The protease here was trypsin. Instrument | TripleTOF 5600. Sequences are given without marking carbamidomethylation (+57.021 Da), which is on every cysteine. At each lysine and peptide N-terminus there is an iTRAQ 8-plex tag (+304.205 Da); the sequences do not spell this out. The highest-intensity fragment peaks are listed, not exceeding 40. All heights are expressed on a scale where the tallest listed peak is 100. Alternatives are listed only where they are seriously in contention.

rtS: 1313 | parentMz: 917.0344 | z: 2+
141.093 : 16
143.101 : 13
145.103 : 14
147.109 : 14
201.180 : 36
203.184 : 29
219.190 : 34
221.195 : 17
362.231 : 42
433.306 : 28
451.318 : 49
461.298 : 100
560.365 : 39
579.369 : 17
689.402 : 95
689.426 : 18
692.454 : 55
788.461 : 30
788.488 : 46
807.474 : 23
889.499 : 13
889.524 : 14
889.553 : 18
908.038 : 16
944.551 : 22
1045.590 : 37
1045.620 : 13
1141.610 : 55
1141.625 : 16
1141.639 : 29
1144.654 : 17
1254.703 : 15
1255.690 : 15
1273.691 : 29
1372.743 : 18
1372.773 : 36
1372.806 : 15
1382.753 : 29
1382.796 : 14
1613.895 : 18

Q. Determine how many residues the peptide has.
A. 11 amino acid residues.

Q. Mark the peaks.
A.
y1 +K	451.318
y2 +Q	579.369
y3 +L	692.454
y4 +D	807.474
y5 +H	944.551
y6 +T	1045.590
y7 +V	1144.654
y8 +E	1273.691
y9 +V	1372.773
b1 +G	362.231
b2 +V	461.298
b3 +V	560.365
b4 +E	689.402
b5 +V	788.488
b6 +T	889.524
b8 +HD	1141.610
b9 +L	1254.703
b10 +Q	1382.753
y8-H2O	1255.690
a2	433.306
precursor-H2O²⁺	908.038

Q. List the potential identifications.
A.
1. GVVEVTHDLQK - high

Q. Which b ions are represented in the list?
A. b1, b2, b3, b4, b5, b6, b8, b9 and b10.

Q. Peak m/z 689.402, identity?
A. The signal at m/z 689.402 is annotated b4: the first 4 residues (GVVE), charge 1+.

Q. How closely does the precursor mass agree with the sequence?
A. The theoretical value, m/z 917.0381, yields a relative error of -4.1 ppm.

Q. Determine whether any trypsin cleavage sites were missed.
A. No missed cleavages.